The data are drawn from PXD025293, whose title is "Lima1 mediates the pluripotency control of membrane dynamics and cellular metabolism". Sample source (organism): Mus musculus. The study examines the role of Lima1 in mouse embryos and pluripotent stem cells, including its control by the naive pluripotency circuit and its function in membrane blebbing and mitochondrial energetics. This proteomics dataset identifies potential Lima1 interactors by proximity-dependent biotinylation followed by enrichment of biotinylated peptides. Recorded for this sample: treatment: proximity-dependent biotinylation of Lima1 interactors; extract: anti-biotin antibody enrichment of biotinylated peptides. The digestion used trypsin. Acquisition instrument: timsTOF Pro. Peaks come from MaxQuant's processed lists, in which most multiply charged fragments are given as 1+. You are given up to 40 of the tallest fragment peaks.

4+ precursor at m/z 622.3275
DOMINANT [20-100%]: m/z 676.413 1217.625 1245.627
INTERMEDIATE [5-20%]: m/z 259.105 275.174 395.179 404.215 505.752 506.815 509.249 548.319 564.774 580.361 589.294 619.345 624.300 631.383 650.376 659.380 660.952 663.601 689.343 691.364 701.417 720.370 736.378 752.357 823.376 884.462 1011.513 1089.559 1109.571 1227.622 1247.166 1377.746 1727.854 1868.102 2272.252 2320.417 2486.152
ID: WAHLDIAGVM[Oxidation]TNKDEIPYLRK, 60%
Observed mass: 2485.281 Da
What each peak is:
395.179 → b3
404.215 → b7++
659.380 → y5-NH3
676.413 → y5
736.378 → b6